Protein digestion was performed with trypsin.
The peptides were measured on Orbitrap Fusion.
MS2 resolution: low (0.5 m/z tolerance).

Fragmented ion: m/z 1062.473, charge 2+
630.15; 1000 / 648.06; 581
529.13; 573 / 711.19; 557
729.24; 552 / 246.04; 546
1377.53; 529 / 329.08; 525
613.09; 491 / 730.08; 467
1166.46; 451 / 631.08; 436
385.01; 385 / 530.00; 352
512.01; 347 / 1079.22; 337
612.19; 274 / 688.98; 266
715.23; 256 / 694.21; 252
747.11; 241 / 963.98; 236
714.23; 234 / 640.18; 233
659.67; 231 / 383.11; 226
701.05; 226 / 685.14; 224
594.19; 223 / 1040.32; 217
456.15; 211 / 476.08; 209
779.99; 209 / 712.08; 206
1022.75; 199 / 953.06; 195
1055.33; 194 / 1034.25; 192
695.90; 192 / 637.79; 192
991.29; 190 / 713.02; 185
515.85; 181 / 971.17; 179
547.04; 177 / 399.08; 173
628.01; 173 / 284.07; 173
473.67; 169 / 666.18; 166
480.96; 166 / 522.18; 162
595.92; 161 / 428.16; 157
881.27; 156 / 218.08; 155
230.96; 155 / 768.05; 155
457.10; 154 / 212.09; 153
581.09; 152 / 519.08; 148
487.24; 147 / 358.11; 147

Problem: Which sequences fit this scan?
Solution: NMTEATVPNSPTTNDTSSEK
Probability correct: 99%

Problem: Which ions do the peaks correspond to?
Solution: 218.08 a2+; 246.04 b2+; 329.08 b3-H2O+; 476.08 b4+; 519.08 a5+; 529.13 b5-H2O+; 547.04 b5+; 630.15 b6-H2O+; 631.08 b6-H2O+ isotope; 648.06 b6+; 666.18 y6+; 729.24 b7-H2O+; 747.11 b7+; 779.99 y7+; 881.27 y8+; 1079.22 y10+; 1166.46 y11+; 1377.53 y13+

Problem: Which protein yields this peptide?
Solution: Protein split ends (spen, Q8SX83, Drosophila melanogaster), residues 2755 to 2774.

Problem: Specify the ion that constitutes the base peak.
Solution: That peak, m/z 630.15, is b6-H2O+: the first 6 residues (NMTEAT), charge 1+ after loss of water.